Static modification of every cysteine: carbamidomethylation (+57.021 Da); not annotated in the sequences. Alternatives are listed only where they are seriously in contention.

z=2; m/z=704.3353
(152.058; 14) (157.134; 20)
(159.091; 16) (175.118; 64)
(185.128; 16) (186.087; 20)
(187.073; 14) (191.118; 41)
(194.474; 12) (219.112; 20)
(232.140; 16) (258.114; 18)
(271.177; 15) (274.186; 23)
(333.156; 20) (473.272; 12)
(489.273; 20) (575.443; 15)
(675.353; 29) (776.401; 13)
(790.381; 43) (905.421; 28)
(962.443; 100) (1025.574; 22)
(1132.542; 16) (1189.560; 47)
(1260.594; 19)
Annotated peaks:
y1: 175.12
y2: 274.19
y4: 489.27
y5: 675.35
y6: 790.38
y7: 905.42
y8: 962.44
y10: 1132.54
y11: 1189.56
y12: 1260.59
b2: 219.11
b4: 333.16
a2: 191.12
internal AGG: 186.09
Imm-W: 159.09
Leading candidate: FAGGLGN[+0.9840]DWTNVR - 99%
Chemical formula: C62H90N18O20; Precursor error: -1.3 ppm; Bond coverage: 11 of 12; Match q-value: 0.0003; Protein's organism: Cupriavidus metallidurans; Measured neutral mass: 1406.656 Da

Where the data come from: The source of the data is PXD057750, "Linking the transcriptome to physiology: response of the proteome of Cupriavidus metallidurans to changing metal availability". Sampled organism(s): Cupriavidus metallidurans CH34. The digest was prepared with trypsin. The spectra come from Orbitrap Exploris 480, and fragmentation was by HCD.